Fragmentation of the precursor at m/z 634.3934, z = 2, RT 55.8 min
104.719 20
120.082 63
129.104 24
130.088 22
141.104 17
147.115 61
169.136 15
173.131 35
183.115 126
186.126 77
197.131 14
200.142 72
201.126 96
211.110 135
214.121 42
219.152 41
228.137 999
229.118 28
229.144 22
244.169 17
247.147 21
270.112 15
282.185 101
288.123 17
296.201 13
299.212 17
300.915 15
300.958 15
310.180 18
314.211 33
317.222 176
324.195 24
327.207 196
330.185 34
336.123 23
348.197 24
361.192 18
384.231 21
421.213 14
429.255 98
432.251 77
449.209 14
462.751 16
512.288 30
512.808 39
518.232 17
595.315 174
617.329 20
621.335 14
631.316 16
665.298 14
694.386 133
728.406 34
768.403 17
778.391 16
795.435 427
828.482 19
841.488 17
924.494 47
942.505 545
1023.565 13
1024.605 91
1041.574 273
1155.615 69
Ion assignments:
- y1-H2O, 129.104
- y1-NH3, 130.088
- y1, 147.115
- a2, 173.131
- b2-H2O, 183.115
- b2, 201.126
- y2, 244.169
- b3-H2O, 296.201
- b3, 314.211
- y7, 728.406
- y8, 841.488
Call: SLILIGANLEPK
ID confidence: 90%
Competing matches: none
PTMs: none
Elemental formula: C58H102N14O17
Monoisotopic mass: 1266.7547 Da
Explained intensity: 10%
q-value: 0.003
Source protein: Alpha/beta hydrolase (RAK27_06910, A0AAW9JP28)
Order not fixed by the main ion series: S1-L2, G6-E10

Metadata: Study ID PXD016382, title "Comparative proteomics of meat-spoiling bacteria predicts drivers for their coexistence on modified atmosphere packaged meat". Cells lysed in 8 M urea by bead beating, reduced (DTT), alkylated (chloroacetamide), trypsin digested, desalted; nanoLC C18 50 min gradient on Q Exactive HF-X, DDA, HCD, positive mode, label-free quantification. The sample: material: bacterial cells; medium: meat simulation medium; time: exponential growth phase. Digestion enzyme: trypsin. MS2 spectra: HCD, acquired on Q Exactive HF-X.